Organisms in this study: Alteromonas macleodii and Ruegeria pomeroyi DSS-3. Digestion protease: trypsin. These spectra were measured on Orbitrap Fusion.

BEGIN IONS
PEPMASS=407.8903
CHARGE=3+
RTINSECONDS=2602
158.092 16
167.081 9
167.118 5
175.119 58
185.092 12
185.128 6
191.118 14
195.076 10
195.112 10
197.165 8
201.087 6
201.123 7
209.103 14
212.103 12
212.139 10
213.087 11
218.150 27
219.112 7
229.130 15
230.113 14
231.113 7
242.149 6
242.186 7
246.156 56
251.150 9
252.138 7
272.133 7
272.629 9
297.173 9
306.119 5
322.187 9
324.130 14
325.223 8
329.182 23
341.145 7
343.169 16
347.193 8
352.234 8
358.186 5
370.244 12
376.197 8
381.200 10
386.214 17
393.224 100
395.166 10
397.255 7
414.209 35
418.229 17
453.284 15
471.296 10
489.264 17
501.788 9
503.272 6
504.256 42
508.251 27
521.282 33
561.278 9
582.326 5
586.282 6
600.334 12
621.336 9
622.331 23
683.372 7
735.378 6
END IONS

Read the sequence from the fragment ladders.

In neutral form, the 3+ precursor at m/z 407.8903 has a mass of 1220.649 Da.

y series (read from the C-terminus; start 19.018, water plus a proton):
y1 175.119: +156.101 = R
y2 246.156: +71.037 = A
y3 393.224: +147.068 = F
y4 521.282: +128.058 = Q
y5 622.331: +101.049 = T
Delta (MH+ - last y): 599.33 = a gap that this step does not resolve

b series, read from the N-terminus, starting from a proton (1.007):
b2 242.186: +241.179 = a mass that would fit K + L/I
b3 370.244: +128.058 = Q
b4 471.296: +101.052 = T
b5 600.334: +129.038 = E

So far the sequence reads [gap 241.179]QTETQFAR, with masses in place of the unread parts.

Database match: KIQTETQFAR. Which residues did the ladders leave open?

KI accounts for the 241.179 gap (calc. 241.179).
Its calculated mass is 1220.651 Da, and the precursor gives 1220.649.

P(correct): 0.99
Fragment assignments: {"175.119": "y1", "246.156": "y2", "393.224": "y3", "521.282": "y4", "622.331": "y5", "242.186": "b2", "370.244": "b3", "471.296": "b4", "600.334": "b5", "158.092": "y1-NH3", "229.130": "y2-NH3", "503.272": "y4-H2O", "504.256": "y4-NH3", "352.234": "b3-H2O", "453.284": "b4-H2O", "582.326": "b5-H2O", "683.372": "b6-H2O", "191.118": "int. FA-CO", "212.103": "int. QT-H2O", "219.112": "int. FA", "230.113": "int. QT", "242.149": "int. IQ"}
Probable co-eluting peptide: LAHADLNAAEAK (3+, m/z 408.55): b2 185.128, y2 218.150, b3 322.187, y3 347.193, y4 418.229, y5 489.264, b5 508.251, b6 621.336, b7 735.378